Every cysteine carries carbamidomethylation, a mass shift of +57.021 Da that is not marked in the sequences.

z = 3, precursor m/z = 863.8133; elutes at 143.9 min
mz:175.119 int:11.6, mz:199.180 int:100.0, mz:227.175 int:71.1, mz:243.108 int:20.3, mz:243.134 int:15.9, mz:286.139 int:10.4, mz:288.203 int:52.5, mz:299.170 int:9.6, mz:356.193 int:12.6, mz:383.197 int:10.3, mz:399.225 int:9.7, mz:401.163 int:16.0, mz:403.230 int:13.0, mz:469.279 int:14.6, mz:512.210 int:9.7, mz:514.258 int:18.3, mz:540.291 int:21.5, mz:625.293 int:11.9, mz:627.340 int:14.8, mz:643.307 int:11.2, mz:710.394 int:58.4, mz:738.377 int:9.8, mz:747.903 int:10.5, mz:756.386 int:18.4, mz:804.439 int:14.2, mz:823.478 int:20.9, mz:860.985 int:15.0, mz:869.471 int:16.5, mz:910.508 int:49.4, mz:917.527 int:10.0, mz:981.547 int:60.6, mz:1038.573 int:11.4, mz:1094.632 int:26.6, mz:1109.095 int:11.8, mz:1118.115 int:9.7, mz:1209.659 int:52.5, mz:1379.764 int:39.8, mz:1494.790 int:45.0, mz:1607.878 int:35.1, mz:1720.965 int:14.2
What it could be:
1) ILESAGGQIIIDGIDIASIGLHDLR [99%]
PTMs: none
Chemical formula: C114H193N31O37
Mass error: +0.3 ppm
Matched intensity: 88%
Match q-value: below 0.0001
Residues whose order the peaks leave open: E3-A5, G6-Q8, G13-I14, G20-L21
Peaks accounted for:
ion	m/z
y1	175.119
y2	288.203
y3	403.230
y4	540.291
y6	710.394
y7	823.478
y8	910.508
y9	981.547
y10	1094.632
y11	1209.659
y13	1379.764
y14	1494.790
y14++	747.903
y15	1607.878
y15++	804.439
y16	1720.965
y16++	860.985
y17++	917.527
y20++	1038.573
b2	227.175
b8	756.386
b9	869.471
y22-NH3++	1109.095
b8-H2O	738.377
a2	199.180
int. GGQ	243.108
int. LE	243.134
int. IDG	286.139
int. GQI	299.170
int. GGQI	356.193
int. IIDG	399.225

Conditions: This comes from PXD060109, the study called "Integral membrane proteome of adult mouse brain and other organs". The biological material was derived from Mus musculus. Sample conditions: genotype: wild type; material: intestine; extract: integral membrane fraction (carbonate-extracted); time: adult. Proteolysis: trypsin.